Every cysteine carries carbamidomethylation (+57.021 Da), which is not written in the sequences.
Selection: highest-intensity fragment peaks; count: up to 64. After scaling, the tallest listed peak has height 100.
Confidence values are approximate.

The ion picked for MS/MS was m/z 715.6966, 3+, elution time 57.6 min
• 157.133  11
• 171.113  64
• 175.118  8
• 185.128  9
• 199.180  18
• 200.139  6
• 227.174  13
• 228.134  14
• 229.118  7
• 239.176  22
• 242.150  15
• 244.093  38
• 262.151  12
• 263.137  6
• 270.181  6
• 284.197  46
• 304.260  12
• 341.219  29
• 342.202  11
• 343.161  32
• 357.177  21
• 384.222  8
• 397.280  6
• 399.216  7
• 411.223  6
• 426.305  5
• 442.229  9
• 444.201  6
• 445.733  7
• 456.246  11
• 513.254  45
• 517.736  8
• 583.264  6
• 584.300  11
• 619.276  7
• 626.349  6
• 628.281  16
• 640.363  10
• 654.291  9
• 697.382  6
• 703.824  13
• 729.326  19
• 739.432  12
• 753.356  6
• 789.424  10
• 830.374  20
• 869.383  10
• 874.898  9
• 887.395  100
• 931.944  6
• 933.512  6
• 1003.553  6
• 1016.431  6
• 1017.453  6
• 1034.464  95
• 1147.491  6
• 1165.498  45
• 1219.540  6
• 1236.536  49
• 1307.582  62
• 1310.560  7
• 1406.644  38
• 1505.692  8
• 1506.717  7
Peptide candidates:
1. VALLDQVVAAMFGTTDNHSR (0.99)
Mods: none | Elemental formula: C92H149N27O30S | Theoretical neutral mass: 2144.0684 Da | Mass error: -0.2 ppm | Intensity explained: 86% | Neutral mass: 2144.068 Da | Order taken from the database: V1-A2, D5-Q6
Annotated peaks: y1 +R 175.118, y2 +S 262.151, y3 +H 399.216, y4 +N 513.254, y5 +D 628.281, y6 +T 729.326, y7 +T 830.374, y8 +G 887.395, y8²⁺ 444.201, y9 +F 1034.464, y9²⁺ 517.736, y10 +M 1165.498, y10²⁺ 583.264, y11 +A 1236.536, y12 +A 1307.582, y12²⁺ 654.291, y13 +V 1406.644, y13²⁺ 703.824, y14 +V 1505.692, y14²⁺ 753.356, y16²⁺ +DQ 874.898, b2 +VA 171.113, b3 +L 284.197, b4 +L 397.280, b6 +DQ 640.363, b7 +V 739.432, y8-H2O 869.383, y10-H2O 1147.491, internal AL-CO 157.133, internal AL 185.128, internal LL-CO 199.180, internal QV-CO 200.139, internal LL 227.174, internal QV 228.134, internal LD 229.118, internal VAA 242.150, internal DQ 244.093, internal VVA 270.181, internal VVAA 341.219, internal LLD 342.202, internal DQV 343.161, internal LDQ 357.177, internal DQVV 442.229, internal LDQV 456.246

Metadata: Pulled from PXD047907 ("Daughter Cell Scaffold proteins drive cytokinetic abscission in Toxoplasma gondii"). The sample was sourced from Toxoplasma gondii GT1. The study characterises Daughter Cell Scaffold proteins (DCS1, DCS2, PP2A-B2/DCS3) needed for cytokinetic abscission in Toxoplasma gondii tachyzoites. HA-tagged auxin-degradable strains and the parental Tir1 strain were used in anti-HA co-immunoprecipitations, with input and bound fractions analysed by mass spectrometry to find interacting partners. Experimental condition: material: tachyzoites. The digest was prepared with trypsin. Measurements were performed with Q Exactive as the instrument.